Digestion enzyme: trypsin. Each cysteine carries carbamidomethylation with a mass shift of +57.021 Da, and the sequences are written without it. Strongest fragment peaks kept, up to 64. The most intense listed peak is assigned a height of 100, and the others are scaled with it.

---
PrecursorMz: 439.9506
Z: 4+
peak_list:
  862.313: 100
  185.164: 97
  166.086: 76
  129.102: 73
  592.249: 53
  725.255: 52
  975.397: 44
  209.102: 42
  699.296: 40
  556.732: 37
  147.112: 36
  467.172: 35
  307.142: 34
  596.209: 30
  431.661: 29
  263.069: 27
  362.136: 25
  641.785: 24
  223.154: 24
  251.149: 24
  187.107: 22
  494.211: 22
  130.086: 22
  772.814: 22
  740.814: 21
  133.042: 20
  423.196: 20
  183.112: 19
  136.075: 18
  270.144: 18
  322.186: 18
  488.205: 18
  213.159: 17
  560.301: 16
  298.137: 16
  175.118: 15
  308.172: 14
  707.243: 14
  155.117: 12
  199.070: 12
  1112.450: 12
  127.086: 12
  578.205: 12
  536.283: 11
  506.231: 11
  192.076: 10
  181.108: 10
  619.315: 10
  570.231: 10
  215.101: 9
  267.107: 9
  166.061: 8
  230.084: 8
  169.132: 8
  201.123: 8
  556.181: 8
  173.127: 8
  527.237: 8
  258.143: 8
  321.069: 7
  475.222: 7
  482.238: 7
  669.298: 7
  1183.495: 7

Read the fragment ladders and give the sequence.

A precursor at m/z 439.9506 with charge 4+ means a neutral mass of 1755.773 Da.

The y-ion series, read from the C-terminus, with a start of 19.018 (water plus a proton):
y1 147.112: +128.094 = K
y2 307.142: +160.030 = C(+57.02)
y3 467.172: +160.030 = C(+57.02)
y4 596.209: +129.037 = E
y5 725.255: +129.046 = E
y6 862.313: +137.058 = H
y7 975.397: +113.084 = L/I
y8 1112.450: +137.053 = H
y9 1183.495: +71.045 = A
Step from the last y ion to MH+: 573.29 = a stretch of undetermined residues

Starting from a proton (1.007), the b series reads from the N-terminus:
b2 213.159: +212.152 = a gap consistent with L/I + V
b4 475.222: +262.063 = a gap consistent with D + M(+15.99), or M + M

Between the cleavages of b 475.222 and y 1183.495, by the precursor mass: 99.07 = V

Sequence with mass gaps: [212.152][262.063]VAHLHEECCK. Mass does not tell L from I, so L stands for either.

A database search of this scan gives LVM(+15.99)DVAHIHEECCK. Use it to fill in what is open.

LV weighs 212.152, for the gap of 212.152.
M(+15.99)D weighs 262.062, for the gap of 262.063.
Its calculated mass is 1755.774 Da, and the precursor gives 1755.773.

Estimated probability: 99%
Peak labels: 147.112 = y1, 307.142 = y2, 467.172 = y3, 596.209 = y4, 725.255 = y5, 862.313 = y6, 431.661 = y6++, 975.397 = y7, 488.205 = y7++, 1112.450 = y8, 556.732 = y8++, 1183.495 = y9, 592.249 = y9++, 641.785 = y10++, 699.296 = y11++, 772.814 = y12++, 213.159 = b2, 475.222 = b4, 129.102 = y1-H2O, 130.086 = y1-NH3, 578.205 = y4-H2O, 707.243 = y5-H2O, 740.814 = y12-CH4SO++, 185.164 = a2, 181.108 = internal AH-CO, 187.107 = internal DV-CO, 209.102 = internal AH, 215.101 = internal DV, 223.154 = internal HI-CO, 251.149 = internal HI, 263.069 = internal M(+15.99)D, 267.107 = internal HE, 308.172 = internal VAH, 321.069 = internal CC, 322.186 = internal AHI, 362.136 = internal VM(+15.99)D, 423.196 = internal DVAH, 556.181 = internal HEEC, 133.042 = imm C(cam)